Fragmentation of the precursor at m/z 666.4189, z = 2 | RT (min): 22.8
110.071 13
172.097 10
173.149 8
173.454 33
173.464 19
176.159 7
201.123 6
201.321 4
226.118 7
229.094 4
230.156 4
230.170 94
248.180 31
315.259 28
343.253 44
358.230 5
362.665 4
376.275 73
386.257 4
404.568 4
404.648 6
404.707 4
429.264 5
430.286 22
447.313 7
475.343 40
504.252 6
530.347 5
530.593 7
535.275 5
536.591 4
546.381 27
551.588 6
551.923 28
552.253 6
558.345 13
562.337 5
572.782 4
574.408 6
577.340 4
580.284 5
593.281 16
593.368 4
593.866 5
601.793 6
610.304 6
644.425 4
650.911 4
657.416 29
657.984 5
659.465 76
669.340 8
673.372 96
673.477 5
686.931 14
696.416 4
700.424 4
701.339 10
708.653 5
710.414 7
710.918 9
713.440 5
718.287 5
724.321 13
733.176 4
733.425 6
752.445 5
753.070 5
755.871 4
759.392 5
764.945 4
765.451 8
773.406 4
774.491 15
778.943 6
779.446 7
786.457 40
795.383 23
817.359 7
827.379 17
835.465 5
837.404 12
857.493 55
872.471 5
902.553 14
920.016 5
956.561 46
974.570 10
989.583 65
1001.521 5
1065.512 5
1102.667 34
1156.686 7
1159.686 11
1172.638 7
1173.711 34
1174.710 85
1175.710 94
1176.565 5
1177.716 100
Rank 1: (+229.16)-LSQDLAVK(+229.16)
How sure: near certain
Molecular formula: C54[13C]8H108N12[15N]2O17
Precursor mass error: +0.5 ppm
Bonds covered: 7 of 7
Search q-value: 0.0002
Organism: Homo sapiens
Stretches of unproven order: none
Fragment ions: [(673.372, "b4"), (230.170, "intact tag"), (659.465, "y4"), (376.275, "y1"), (989.583, "y7"), (857.493, "b6"), (956.561, "b7"), (343.253, "b1"), (475.343, "y2"), (786.457, "b5"), (657.416, "parent-18^2"), (315.259, "a1"), (546.381, "y3"), (430.286, "b2"), (774.491, "y5"), (902.553, "y6"), (558.345, "b3"), (530.347, "a3")]

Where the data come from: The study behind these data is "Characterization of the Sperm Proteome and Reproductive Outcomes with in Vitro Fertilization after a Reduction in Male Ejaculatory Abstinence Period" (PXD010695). Organism: Homo sapiens. Enzyme used for proteolysis: trypsin. These are HCD spectra acquired on Orbitrap Fusion.